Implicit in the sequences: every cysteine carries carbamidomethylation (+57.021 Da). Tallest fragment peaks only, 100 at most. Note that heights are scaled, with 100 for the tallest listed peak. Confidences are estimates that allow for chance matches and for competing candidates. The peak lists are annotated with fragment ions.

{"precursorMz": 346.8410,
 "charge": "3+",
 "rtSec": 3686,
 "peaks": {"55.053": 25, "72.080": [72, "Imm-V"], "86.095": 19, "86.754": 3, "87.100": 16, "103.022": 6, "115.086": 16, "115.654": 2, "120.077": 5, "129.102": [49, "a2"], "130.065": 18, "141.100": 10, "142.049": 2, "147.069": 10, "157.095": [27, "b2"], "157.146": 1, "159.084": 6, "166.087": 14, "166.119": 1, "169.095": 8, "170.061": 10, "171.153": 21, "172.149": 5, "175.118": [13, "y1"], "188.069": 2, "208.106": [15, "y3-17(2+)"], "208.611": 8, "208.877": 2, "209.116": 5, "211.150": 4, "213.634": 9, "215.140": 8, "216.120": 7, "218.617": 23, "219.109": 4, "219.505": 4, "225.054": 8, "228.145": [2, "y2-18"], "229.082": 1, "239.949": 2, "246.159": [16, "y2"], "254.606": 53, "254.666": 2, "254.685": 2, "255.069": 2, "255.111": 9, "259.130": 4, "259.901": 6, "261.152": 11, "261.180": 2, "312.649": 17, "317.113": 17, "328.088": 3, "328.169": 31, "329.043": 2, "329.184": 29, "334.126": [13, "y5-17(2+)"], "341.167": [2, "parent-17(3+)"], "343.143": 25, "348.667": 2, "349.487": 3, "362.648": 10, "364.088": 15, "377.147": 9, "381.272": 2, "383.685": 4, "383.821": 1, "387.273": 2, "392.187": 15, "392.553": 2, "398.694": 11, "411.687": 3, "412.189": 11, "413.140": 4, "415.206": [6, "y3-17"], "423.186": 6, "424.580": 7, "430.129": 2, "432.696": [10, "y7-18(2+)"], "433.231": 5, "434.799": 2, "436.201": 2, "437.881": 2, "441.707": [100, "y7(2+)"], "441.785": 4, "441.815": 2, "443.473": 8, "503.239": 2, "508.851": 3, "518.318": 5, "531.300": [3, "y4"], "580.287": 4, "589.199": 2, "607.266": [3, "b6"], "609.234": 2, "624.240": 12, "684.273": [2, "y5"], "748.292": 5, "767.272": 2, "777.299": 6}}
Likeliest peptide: GVVVDVWAR and a calcium ion in place of two protons (+37.947 Da), position not fixed by the fragments - 0.90
Taxon: Haloferax mediterranei
Precursor neutral mass: 1037.501 Da

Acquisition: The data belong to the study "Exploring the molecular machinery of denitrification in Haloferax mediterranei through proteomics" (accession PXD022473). The biological material was derived from Haloferax mediterranei ATCC 33500. Conditions of this sample: strain: R-4 (ATCC 33500); material: membrane fraction (detergent micelles); genotype: wild type; treatment: anaerobic with 50 mM nitrate (denitrifying); time: 6 days anaerobic incubation; medium: 20% salt water with 0.5% yeast extract; extract: Triton X-100 solubilised membrane proteins; method: reversed-phase peptide LC, positive ESI QTOF, Auto MS/MS. Digestion of the proteins employed trypsin. The technique used to fragment the peptides was CID.